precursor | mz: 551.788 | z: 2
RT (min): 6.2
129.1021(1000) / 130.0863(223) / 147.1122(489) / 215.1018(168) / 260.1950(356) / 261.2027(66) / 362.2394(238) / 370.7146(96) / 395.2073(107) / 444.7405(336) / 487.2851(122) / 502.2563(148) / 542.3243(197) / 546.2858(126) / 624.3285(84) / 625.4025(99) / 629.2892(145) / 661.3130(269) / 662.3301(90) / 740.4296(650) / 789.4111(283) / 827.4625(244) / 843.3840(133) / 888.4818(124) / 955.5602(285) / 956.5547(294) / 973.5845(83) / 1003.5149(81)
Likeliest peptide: VDVKDNGDLK
How sure: high
Close rivals: n/a
Modified residues: none | Explained intensity: 59% | Bond coverage: 7 of 9 | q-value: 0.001 | Stretches of unproven order: N6-D8
Marked peaks: 129.1021 is y1-H2O, 130.0863 is y1-NH3, 147.1122 is y1, 215.1018 is b2, 260.1950 is y2, 395.2073 is y7²⁺, 444.7405 is y8²⁺, 502.2563 is y9²⁺, 546.2858 is y5, 661.3130 is y6, 789.4111 is y7, 843.3840 is b8, 888.4818 is y8, 1003.5149 is y9

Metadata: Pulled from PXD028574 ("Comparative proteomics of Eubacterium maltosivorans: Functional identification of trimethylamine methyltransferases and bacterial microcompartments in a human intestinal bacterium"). Sample species: Eubacterium maltosivorans. Experimental condition: material: cells; medium: basal medium with 2.5 g/L peptone and 2.5 g/L yeast extract; time: late exponential phase. Digestion enzyme: trypsin. Fragmentation: HCD; instrument: Orbitrap Exploris 480.